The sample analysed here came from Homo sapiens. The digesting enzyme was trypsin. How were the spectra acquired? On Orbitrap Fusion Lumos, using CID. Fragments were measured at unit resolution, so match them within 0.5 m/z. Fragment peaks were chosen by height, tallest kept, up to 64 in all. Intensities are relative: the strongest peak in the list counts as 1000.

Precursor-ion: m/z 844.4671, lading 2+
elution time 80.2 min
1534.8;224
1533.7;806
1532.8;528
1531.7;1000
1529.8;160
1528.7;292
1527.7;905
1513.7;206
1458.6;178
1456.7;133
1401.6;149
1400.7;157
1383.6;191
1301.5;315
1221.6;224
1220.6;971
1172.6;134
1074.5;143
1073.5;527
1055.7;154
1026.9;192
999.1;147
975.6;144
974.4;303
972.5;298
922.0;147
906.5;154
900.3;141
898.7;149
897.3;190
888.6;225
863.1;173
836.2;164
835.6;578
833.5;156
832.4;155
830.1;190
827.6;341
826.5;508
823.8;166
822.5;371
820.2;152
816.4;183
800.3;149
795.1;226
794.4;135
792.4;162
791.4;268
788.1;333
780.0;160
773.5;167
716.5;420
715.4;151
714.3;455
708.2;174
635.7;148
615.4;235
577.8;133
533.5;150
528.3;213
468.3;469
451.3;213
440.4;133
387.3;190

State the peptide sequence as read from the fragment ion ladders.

A precursor at m/z 844.4671 with charge 2+ means a neutral mass of 1686.920 Da.

y series, C-terminal residue first, counted from water plus a proton (19.018):
y? 387.3: +368.3 = a stretch that the mass alone does not identify
y? 716.5: +329.2 = a stretch that the mass alone does not identify
y? 974.4: +257.9 = maybe E + E
y? 1073.5: +99.1 = V
y? 1220.6: +147.1 = F
Difference between MH+ and the last y ion: 467.3 = Y with the terminal +304.21

The b ions, taken from the N-terminus, build up from a proton (1.007):
b1 468.3: +467.3 = Y with the terminal +304.21
b3 714.3: +246.0 = possibly C(+45.99) + P, or D + M, or F + V, or M(+15.99) + V (order not shown)
b5 972.5: +258.2 = maybe E + E
b7 1172.6: +200.1 = possibly A + E, or L/I + S, or T + V (order not shown)
b8 1301.5: +128.9 = E
b9 1400.7: +99.2 = V
b10 1513.7: +113.0 = L/I
Spacing between the final b ion and MH+ minus water: 156.2 = R

These singly charged ions give only part of the sequence: [TMTpro]-YFV<gap 258.2><gap 200.1>EVLR. L is written for L/I.

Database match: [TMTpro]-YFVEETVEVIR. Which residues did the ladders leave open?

258.2: EE, 258.085 by calculation
200.1: TV, 200.116 by calculation
The whole peptide comes to 1686.915 Da, against 1686.920 measured.

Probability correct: 0.99
Peak labels: y3 = 387.3, a1 = 440.4, b1 = 468.3, b2 or y5 = 615.4, b3 = 714.3, b3+i = 715.4, y6 = 716.5, precursor-H2O²⁺ = 835.6, b5 = 972.5, y8 = 974.4, y9 = 1073.5, y9+i = 1074.5, b7 = 1172.6, y10 = 1220.6, y10+i = 1221.6, b8 = 1301.5, b9 = 1400.7, b9+i = 1401.6, b10 = 1513.7